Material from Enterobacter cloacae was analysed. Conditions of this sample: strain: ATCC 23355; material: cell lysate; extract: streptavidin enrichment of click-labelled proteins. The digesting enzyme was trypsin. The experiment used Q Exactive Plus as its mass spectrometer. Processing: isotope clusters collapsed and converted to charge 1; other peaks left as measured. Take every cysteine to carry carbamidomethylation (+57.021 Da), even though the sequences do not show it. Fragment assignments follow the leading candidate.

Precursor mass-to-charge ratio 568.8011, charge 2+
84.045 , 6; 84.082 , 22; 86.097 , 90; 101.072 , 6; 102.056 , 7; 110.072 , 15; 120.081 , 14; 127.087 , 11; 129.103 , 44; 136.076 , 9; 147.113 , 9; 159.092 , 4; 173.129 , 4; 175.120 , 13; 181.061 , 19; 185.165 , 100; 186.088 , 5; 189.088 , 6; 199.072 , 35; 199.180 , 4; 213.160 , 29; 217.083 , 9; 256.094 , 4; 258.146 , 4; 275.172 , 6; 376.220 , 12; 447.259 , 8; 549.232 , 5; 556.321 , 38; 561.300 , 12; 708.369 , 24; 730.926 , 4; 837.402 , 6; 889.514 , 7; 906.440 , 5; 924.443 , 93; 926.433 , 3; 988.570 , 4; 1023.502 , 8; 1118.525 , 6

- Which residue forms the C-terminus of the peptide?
  It is lysine (K).

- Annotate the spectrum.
  84.045,Imm-E-H2O
84.082,Imm-K-NH3
86.097,Imm-L/I
101.072,Imm-Q
102.056,Imm-E
120.081,Imm-F
129.103,y1-H2O
147.113,y1
185.165,a2
186.088,int NA
189.088,int SE-CO
199.072,int SE-H2O
213.160,b2
217.083,int SE
258.146,y2-NH3
275.172,y2
376.220,y3
447.259,y4
561.300,y5
708.369,y6
906.440,y8-H2O
924.443,y8

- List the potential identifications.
  LVSEFNATQK (near certain, 99%)

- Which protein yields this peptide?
  DNA gyrase subunit B (gyrB, A0A4Q2E7T0), residues 583 to 592; number of other genes with the same peptide: 1.